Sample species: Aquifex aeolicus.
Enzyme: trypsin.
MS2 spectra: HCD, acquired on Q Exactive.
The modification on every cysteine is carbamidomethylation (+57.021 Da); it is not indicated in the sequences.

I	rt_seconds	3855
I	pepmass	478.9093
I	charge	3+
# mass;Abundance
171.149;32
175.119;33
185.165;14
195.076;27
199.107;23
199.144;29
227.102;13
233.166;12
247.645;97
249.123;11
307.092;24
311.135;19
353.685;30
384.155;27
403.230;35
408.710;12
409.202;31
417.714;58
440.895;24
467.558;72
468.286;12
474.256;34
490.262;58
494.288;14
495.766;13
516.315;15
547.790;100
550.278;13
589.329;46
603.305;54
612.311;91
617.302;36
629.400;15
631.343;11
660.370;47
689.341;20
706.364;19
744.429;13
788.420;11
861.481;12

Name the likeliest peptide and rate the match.
NPEFIQPDYRR
Probability correct: 0.99

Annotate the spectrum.
y1 at 175.12, b2-NH3 at 195.08, internal PE-CO at 199.11, internal PE at 227.10, y3²⁺ at 247.65, y5²⁺ at 353.69, y6-H2O²⁺ at 408.71, y6-NH3²⁺ at 409.20, y6²⁺ at 417.71, y10³⁺ at 440.90, y7²⁺ at 474.26, y3 at 494.29, y8²⁺ at 547.79, y9-H2O²⁺ at 603.31, y9²⁺ at 612.31, y5-NH3 at 689.34, y5 at 706.36